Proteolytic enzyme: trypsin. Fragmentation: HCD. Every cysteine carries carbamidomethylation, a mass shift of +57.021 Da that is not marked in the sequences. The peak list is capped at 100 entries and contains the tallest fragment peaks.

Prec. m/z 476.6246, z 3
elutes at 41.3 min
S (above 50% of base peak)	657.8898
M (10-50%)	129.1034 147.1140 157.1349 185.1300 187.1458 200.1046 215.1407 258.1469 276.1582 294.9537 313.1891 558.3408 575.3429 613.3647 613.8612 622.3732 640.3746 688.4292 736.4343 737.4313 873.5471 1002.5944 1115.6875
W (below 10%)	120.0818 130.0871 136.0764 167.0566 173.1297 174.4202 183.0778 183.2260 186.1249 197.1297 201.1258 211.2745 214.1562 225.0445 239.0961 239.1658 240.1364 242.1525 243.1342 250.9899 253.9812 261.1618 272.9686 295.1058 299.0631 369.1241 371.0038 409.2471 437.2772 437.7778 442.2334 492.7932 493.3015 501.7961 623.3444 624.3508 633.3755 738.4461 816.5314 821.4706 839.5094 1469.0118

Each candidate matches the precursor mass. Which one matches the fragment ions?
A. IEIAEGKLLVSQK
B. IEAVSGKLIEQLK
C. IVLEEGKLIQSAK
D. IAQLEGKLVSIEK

Best fit: D

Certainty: very high
Labelled peaks:
147.1140	y1+
276.1582	y2+
575.3429	y5+
688.4292	y6+
816.5314	y7+
873.5471	y8+
437.2772	y8++
1002.5944	y9+
501.7961	y9++
558.3408	y10++
622.3732	y11++
657.8898	y12++
185.1300	b2+
313.1891	b3+
129.1034	y1-H2O+
130.0871	y1-NH3+
258.1469	y2-H2O+
492.7932	y9-H2O++
613.3647	y11-H2O++
613.8612	y11-NH3++
409.2471	b4-NH3+
157.1349	a2+
173.1297	SI-CO internal
186.1249	GK internal
200.1046	AQ internal
201.1258	SI internal
214.1562	QL-CO internal
215.1407	LE-CO internal
242.1525	QL internal
243.1342	LE internal
442.2334	AQLE internal
437.7778	y8++ isotope